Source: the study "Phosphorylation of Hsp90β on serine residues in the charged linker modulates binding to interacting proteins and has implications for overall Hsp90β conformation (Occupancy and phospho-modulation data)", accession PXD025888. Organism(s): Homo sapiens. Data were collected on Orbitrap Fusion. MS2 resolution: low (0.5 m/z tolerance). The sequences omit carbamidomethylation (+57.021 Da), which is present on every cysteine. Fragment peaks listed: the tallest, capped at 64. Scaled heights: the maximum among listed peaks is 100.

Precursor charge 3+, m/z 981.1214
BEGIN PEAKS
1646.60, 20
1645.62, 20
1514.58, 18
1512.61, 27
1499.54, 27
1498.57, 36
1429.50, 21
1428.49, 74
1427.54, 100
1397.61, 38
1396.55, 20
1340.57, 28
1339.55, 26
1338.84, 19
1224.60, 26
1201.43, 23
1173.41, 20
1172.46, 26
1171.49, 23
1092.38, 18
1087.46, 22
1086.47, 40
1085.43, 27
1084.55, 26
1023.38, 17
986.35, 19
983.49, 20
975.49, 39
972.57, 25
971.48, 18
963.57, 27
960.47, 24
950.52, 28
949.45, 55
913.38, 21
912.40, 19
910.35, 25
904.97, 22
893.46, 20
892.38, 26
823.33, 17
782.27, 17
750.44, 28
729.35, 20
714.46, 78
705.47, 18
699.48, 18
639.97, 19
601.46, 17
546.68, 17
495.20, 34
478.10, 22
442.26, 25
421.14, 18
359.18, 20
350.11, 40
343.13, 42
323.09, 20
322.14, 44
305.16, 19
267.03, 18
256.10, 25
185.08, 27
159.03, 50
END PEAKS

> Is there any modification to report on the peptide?
Yes, it bears a heavy SILAC label on K3 and a heavy SILAC label on K26.

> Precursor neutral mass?
That works out to 2940.342 Da: (m/z − 1.00728) × 3.

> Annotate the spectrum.
256.10 -> y2 +TK(+8.01); 343.13 -> y3 +S; 442.26 -> y4 +V; 729.35 -> y7 +GTE; 892.38 -> y8 +Y; 949.45 -> y9 +G; 1086.47 -> y10 +H; 1201.43 -> y11 +D; 601.46 -> y11^2; 1427.54 -> y13 +PE; 714.46 -> y13^2; 1498.57 -> y14 +A; 1645.62 -> y15 +F; 823.33 -> y15^2; 904.97 -> y24^3; 495.20 -> b4; 782.27 -> b7 +SEA; 910.35 -> b8 +Q; 1023.38 -> b9 +I; 1514.58 -> b13; 705.47 -> y13-18^2; 1171.49 -> y21-18^2; 478.10 -> b4-17; 1092.38 -> b10-18; 159.03 -> immonium W; 950.52 -> y9 M+1; 1087.46 -> y10 M+1; 1428.49 -> y13 M+1; 1499.54 -> y14 M+1; 1646.60 -> y15 M+1

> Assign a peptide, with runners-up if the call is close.
NDK(+8.01)ESEAQISWFAPEDHGYGTEVSTK(+8.01)
Assignment confidence: very strong, 99%